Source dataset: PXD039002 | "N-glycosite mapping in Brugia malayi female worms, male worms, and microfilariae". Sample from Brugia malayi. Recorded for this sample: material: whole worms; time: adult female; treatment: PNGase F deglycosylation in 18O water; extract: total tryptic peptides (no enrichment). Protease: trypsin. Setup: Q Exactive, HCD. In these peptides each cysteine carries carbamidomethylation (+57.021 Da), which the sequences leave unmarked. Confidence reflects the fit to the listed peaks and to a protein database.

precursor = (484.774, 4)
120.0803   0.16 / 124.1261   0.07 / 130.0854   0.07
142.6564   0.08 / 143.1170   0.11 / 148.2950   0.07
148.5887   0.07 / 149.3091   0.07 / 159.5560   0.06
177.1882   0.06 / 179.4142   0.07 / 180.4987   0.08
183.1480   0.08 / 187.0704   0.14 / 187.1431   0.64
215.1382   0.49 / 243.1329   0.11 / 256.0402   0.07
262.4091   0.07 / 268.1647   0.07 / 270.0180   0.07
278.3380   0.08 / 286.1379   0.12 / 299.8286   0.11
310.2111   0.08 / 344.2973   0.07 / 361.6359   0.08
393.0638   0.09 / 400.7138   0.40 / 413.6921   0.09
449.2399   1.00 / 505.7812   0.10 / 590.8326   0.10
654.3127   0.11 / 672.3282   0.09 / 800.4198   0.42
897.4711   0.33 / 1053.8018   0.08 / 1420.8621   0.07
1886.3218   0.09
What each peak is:
- 130.0854: y1-NH3+
- 187.0704: internal-DA
- 187.1431: a2+
- 215.1382: b2+
- 243.1329: internal-LE
- 286.1379: internal-DAV
- 299.8286: y8+++
- 310.2111: b3-H2O+
- 400.7138: y7++
- 449.2399: y8++
- 505.7812: y9++
- 590.8326: y11++
- 654.3127: internal-PSRPTD
- 800.4198: y7+
- 897.4711: y8+
Top hit: TLLEALDAVIPPSRPTDK
ID confidence: good
Close rivals: none close
Modifications: none | Calculated monoisotopic mass: 1935.0677 Da | Matched intensity: 68% | Backbone bonds with an ion: 5 of 17 | Protein match: Elongation factor 1-alpha (Bm5195, A0A1I9G191) | Order taken from the database: T1-L2, L3-D7, A8-V9, P12-K18